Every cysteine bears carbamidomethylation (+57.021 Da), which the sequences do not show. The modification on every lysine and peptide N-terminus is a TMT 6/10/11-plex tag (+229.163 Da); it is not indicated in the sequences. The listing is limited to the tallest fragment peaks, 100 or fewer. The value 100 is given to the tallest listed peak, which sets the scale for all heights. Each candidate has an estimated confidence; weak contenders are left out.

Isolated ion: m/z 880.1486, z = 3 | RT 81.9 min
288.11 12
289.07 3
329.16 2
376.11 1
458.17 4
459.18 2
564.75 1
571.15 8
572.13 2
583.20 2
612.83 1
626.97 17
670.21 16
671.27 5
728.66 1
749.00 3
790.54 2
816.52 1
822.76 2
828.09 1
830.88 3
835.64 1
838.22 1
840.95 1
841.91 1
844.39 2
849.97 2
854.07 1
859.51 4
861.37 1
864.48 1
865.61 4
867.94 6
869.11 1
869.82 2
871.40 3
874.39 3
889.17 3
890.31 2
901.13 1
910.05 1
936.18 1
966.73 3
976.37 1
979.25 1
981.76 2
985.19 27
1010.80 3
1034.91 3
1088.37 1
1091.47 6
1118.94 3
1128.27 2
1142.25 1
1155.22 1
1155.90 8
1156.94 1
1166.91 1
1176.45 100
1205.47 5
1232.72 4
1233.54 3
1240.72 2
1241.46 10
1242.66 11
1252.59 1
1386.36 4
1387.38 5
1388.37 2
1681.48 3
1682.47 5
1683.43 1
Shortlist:
1. VELVPAGKPFYCLSSEDLR (confidence 0.99)
Source protein: Activin receptor type-1B (Acvr1b, Q61271)
Location: 73-91
Taxon: Mus musculus
Neutral mass: 2637.424 Da
Order not shown by the fragments: P5-K8, P9-F10, Y11-L13, S14-E16
What each peak is:
ion	m/z
y2	288.11
b2	458.17
b2 M+1	459.18
b3	571.15
b3 M+1	572.13
b8++	626.97
b4	670.21
b4 M+1	671.27
b10++	749.00
b13++	966.73
y15++	985.19
y16++	1034.91
y17++	1091.47
b16++	1118.94
y18++	1155.90
b17++	1176.45
b18++	1232.72
y11	1386.36

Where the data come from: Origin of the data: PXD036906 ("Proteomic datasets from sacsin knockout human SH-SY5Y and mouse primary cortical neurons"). Sample species: Mus musculus. Proteins were proteolysed with trypsin. Fragmentation = CID. Expect fragment mass errors of up to 0.5 m/z.